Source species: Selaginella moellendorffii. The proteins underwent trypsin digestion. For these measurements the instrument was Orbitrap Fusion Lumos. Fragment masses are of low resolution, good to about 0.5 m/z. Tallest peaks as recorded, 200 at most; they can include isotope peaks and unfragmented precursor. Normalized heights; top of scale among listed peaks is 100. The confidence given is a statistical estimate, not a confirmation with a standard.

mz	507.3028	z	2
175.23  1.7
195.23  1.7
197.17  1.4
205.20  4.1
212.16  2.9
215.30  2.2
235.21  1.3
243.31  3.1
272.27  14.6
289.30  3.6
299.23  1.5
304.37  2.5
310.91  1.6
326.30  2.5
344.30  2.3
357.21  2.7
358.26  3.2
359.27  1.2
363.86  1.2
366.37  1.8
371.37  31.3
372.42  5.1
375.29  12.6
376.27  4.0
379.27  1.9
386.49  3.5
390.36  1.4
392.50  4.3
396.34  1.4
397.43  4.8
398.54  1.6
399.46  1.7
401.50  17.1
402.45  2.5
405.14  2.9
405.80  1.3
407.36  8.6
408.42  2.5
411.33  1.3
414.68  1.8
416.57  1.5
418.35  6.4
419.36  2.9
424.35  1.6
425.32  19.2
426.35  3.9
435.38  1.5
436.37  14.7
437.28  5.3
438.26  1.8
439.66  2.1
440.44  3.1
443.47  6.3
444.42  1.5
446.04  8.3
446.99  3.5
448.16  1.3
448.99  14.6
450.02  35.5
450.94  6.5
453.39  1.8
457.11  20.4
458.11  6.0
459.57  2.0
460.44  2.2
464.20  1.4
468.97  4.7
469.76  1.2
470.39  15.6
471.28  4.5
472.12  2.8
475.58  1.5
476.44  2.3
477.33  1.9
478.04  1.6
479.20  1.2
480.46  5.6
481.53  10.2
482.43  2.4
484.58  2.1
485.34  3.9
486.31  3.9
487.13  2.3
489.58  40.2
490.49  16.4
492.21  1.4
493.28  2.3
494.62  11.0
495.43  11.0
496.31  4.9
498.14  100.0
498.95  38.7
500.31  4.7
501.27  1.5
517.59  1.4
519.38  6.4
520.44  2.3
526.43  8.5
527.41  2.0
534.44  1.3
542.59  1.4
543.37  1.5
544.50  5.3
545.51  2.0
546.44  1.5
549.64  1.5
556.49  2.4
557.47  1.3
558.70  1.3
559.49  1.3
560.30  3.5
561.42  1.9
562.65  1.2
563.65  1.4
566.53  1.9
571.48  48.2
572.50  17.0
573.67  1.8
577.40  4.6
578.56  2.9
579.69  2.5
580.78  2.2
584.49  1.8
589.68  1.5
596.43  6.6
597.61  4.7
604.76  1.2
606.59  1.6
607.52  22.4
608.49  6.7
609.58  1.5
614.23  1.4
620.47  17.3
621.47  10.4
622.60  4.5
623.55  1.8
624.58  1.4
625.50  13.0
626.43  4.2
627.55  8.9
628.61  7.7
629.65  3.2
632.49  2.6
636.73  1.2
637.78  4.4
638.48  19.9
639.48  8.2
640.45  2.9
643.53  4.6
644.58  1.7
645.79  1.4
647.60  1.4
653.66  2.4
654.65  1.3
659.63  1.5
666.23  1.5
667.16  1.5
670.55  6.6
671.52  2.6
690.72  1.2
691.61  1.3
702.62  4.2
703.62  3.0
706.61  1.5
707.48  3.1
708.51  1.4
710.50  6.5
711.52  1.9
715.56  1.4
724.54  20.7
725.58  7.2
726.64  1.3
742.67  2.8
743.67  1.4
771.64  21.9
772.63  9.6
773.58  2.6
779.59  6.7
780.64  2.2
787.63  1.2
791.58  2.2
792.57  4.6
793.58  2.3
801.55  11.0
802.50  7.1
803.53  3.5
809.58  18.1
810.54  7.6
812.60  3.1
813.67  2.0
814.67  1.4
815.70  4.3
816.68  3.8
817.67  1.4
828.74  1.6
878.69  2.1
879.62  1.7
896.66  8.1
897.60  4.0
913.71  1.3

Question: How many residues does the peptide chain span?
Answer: 9 residues in total.

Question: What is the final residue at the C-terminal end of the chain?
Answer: R, arginine.

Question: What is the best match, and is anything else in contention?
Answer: EITVTVVPR
Match confidence: 99%

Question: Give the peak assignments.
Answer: 215.30 is a2; 243.31 is b2; 272.27 is y2; 326.30 is b3-H2O; 344.30 is b3; 371.37 is y3; 372.42 is y3 isotope; 425.32 is b4-H2O; 426.35 is b4-H2O isotope; 470.39 is y4; 471.28 is y4 isotope; 498.14 is precursor-H2O++; 526.43 is b5-H2O; 527.41 is b5-H2O isotope; 544.50 is b5; 545.51 is b5 isotope; 571.48 is y5; 572.50 is y5 isotope; 625.50 is b6-H2O; 626.43 is b6-H2O isotope; 643.53 is b6; 644.58 is b6 isotope; 670.55 is y6; 671.52 is y6 isotope; 724.54 is b7-H2O; 725.58 is b7-H2O isotope; 771.64 is y7; 772.63 is y7 isotope

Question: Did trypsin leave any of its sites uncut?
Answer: None.

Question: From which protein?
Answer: MHD1 domain-containing protein (SELMODRAFT_439785, D8R798), residues 1124 to 1132 (shared; other genes: 1).